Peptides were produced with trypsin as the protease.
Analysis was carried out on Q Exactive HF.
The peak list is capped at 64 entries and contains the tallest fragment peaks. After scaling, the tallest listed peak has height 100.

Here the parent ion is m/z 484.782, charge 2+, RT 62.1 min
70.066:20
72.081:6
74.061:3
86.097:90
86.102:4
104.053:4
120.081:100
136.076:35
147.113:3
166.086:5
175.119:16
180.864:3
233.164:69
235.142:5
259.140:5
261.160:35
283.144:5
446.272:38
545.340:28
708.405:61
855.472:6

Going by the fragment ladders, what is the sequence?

The precursor, m/z 484.782 with charge state 2+, has neutral mass 967.549 Da.

y ions read from the C-terminal end; the starting point is water plus a proton (19.018):
y1 175.119: +156.101 = R
y 446.272: +271.153 = a gap, not read here
y 545.340: +99.068 = V
y 708.405: +163.065 = Y
y 855.472: +147.067 = F
Difference between MH+ and the last y ion: 113.08 = L/I

From these steps alone: LFYV(271.153 Da)R. Read L as L or I.

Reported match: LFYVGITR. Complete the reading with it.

Gap 271.153 -> GIT (271.153)
Calculated mass 967.549 Da; observed 967.549 Da.

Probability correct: 99%
Fragment annotation:
72.081  imm. V
74.061  imm. T
86.097  imm. L/I
120.081  imm. F
136.076  imm. Y
175.119  y1
233.164  a2
259.140  y2-NH3
261.160  b2
446.272  y4
545.340  y5
708.405  y6
855.472  y7